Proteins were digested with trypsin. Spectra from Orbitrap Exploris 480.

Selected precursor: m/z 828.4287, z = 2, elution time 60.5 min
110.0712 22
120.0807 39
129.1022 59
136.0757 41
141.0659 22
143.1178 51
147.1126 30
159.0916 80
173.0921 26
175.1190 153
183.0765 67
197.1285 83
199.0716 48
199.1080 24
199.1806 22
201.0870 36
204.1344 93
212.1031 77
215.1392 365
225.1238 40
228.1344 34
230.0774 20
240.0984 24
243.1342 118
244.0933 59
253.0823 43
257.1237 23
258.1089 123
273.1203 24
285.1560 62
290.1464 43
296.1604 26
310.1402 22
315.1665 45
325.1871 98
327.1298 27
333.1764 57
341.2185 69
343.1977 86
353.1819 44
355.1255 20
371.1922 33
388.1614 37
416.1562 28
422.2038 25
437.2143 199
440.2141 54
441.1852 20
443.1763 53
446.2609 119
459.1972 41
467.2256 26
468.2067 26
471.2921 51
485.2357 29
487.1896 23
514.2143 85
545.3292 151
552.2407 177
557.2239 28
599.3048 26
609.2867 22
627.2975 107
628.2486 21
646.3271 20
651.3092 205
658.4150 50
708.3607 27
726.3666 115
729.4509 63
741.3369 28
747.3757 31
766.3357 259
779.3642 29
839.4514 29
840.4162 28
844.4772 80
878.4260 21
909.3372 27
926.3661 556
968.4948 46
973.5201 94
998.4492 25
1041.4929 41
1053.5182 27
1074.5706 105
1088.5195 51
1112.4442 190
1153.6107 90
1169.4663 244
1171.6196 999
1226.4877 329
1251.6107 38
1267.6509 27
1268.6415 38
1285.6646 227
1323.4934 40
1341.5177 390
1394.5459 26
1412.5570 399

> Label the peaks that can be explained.
| m/z | ion |
|---|---|
| 147.11 | y1 |
| 204.13 | y2 |
| 333.18 | y3 |
| 446.26 | y4 |
| 545.33 | y5 |
| 658.42 | y6 |
| 729.45 | y7 |
| 844.48 | y8 |
| 973.52 | y9 |
| 1074.57 | y10 |
| 1171.62 | y11 |
| 1285.66 | y12 |
| 201.09 | b2 |
| 258.11 | b3 |
| 371.19 | b4 |
| 485.24 | b5 |
| 998.45 | b10 |
| 129.10 | y1-H2O |
| 315.17 | y3-H2O |
| 1153.61 | y11-H2O |
| 1267.65 | y12-H2O |
| 1268.64 | y12-NH3 |
| 183.08 | b2-H2O |
| 240.10 | b3-H2O |
| 353.18 | b4-H2O |
| 467.23 | b5-H2O |
| 468.21 | b5-NH3 |
| 173.09 | a2 |
| 343.20 | a4 |
| 285.16 | int GLN |
| 325.19 | int LNP |
| 443.18 | int PTED |
| 514.21 | int PTEDA |
| 627.30 | int PTEDAI |

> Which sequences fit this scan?
EAGLNPTEDAIVLEGK [99%]

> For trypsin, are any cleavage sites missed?
No, none.

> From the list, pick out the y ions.
y1, y2, y3, y4, y5, y6, y7, y8, y9, y10, y11 and y12.

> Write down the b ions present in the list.
b2, b3, b4, b5 and b10.

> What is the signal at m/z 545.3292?
The m/z 545.3292 peak is y5, meaning the last 5 residues (VLEGK), charge 1+.